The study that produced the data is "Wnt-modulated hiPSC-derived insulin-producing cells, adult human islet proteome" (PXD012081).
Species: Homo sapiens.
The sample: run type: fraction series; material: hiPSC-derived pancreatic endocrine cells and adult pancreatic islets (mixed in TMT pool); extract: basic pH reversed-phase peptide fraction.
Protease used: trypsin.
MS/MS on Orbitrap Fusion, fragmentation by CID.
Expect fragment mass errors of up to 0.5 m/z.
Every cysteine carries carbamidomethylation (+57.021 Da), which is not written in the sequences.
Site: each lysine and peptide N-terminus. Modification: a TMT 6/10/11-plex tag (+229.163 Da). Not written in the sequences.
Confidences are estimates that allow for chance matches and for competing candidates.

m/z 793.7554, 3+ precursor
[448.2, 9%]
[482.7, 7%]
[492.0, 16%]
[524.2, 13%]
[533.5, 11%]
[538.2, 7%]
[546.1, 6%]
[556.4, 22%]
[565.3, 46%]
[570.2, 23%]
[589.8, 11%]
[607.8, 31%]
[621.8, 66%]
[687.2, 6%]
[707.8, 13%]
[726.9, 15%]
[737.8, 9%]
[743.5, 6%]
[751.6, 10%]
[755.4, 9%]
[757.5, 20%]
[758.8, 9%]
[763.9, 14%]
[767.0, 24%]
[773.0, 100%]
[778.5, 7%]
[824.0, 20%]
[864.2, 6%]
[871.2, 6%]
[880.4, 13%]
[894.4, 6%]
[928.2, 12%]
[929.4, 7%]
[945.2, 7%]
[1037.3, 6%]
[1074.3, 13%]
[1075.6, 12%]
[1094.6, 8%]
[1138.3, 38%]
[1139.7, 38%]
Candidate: DISLVHSM(+15.99)IPLGSCTM(+15.99)K
Confidence: 90%
PTMs: oxidation on M8 and oxidation on M16; Chemical formula: C96[13C]8H177N23[15N]2O31S3; Mass error: +1.3 ppm; Cleavages seen: 6 of 16; Protein: Glycine dehydrogenase (decarboxylating), mitochondrial (GLDC, P23378); Residues: 545-561
Ions assigned: 565.3 (b8^2+); 570.2 (y8^2+); 621.8 (b9^2+); 743.5 (y11^2+); 755.4 (b12^2+); 757.5 (b5); 871.2 (y5); 894.4 (b6); 928.2 (y6); 929.4 (y6 isotope); 1138.3 (y8)